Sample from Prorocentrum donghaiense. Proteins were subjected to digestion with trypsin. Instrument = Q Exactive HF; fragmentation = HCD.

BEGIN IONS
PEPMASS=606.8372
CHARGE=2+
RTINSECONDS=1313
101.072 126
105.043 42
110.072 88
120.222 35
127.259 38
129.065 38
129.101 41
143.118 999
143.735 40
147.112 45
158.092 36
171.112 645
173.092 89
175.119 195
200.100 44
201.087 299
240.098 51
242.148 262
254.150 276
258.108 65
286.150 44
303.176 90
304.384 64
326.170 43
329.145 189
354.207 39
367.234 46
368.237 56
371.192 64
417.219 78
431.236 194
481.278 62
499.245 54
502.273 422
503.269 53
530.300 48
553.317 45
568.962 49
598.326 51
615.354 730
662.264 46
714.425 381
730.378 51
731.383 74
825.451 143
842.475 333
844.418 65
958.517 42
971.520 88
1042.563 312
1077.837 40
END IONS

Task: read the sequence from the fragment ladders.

Neutral mass 1211.660 Da (precursor m/z 606.8372, 2+).

y series read C-terminus first; origin at water plus a proton (19.018):
y1 175.119: +156.101 = R
y2 303.176: +128.057 = Q
y3 431.236: +128.060 = Q
y4 502.273: +71.037 = A
y5 615.354: +113.081 = L/I
y6 714.425: +99.071 = V
y7 842.475: +128.050 = Q
y8 971.520: +129.045 = E
y9 1042.563: +71.043 = A
Delta (MH+ - last y): 170.10 = maybe A + V, or G + L/I; order not shown

b-ion series, N-terminus onward, starting at 1.007 (a proton):
b2 171.112: +170.105 = maybe A + V, or G + L/I; order not shown
b3 242.148: +71.036 = A
b4 371.192: +129.044 = E
b5 499.245: +128.053 = Q
b6 598.326: +99.081 = V

Sequence with mass gaps: [170.105 Da]AEQVLAQQR. Mass does not tell L from I, so L stands for either.

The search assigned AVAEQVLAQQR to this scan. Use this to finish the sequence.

Gap 170.105 -> AV (170.106)
Calculated mass 1211.662 Da; observed 1211.660 Da.

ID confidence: very high, 99%
What each peak is: 101.072 [immonium Q]; 143.118 [a2]; 158.092 [y1-NH3]; 171.112 [b2]; 173.092 [AE-CO internal]; 175.119 [y1]; 201.087 [AE internal]; 240.098 [EQ-H2O internal]; 242.148 [b3]; 258.108 [EQ internal]; 286.150 [y2-NH3]; 303.176 [y2]; 329.145 [AEQ internal]; 371.192 [b4]; 431.236 [y3]; 499.245 [b5]; 502.273 [y4]; 598.326 [b6]; 615.354 [y5]; 714.425 [y6]; 825.451 [y7-NH3]; 842.475 [y7]; 971.520 [y8]; 1042.563 [y9]